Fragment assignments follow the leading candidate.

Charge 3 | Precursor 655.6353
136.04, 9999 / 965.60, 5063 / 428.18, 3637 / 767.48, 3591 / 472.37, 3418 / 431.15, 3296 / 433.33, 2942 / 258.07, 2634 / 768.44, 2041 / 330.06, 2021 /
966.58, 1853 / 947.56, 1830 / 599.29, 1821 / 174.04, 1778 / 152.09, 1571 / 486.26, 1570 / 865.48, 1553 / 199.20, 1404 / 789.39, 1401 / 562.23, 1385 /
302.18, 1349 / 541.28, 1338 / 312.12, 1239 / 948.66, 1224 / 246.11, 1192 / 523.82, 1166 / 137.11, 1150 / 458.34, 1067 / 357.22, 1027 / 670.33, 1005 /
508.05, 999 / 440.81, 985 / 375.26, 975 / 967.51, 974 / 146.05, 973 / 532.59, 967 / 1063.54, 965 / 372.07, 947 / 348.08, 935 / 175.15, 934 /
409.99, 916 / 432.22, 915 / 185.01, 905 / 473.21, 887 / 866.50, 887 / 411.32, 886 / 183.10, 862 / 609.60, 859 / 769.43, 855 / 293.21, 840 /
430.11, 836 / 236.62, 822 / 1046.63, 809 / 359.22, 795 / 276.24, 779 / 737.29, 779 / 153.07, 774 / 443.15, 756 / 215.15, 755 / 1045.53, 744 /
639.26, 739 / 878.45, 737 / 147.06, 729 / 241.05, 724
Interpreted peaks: 175.15 (y1), 276.24 (y2), 375.26 (y3), 472.37 (y4), 639.26 (y5), 865.48 (y7), 433.33 (y7++), 1063.54 (y9), 532.59 (y9++), 174.04 (b1), 302.18 (b2), 431.15 (b3), 562.23 (b4), 789.39 (b6), 599.29 (b10++), 541.28 (y5-H3PO4), 670.33 (y6-H3PO4), 767.48 (y7-H3PO4), 965.60 (y9-H3PO4), 1045.53 (y9-H2O), 146.05 (a1), 432.22 (b3 13C), 473.21 (y4 13C), 866.50 (y7 13C)
Match: (+42.01)-MQEMNLLPTPES(+79.97)PVTR
Confidence: very high
Modifications: acetylation on the N-terminus and phosphorylation on S12
Elemental formula: C80H134N21O30PS2
Theoretical neutral mass: 1963.8785 Da
Explained intensity: 41%
Cleavages seen: 13 of 15
Taxon: Mus musculus
Measured neutral mass: 1963.884 Da

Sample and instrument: Sample organism: Mus musculus. Spectra from Orbitrap Fusion Lumos. MS2 resolution: low (0.5 m/z tolerance).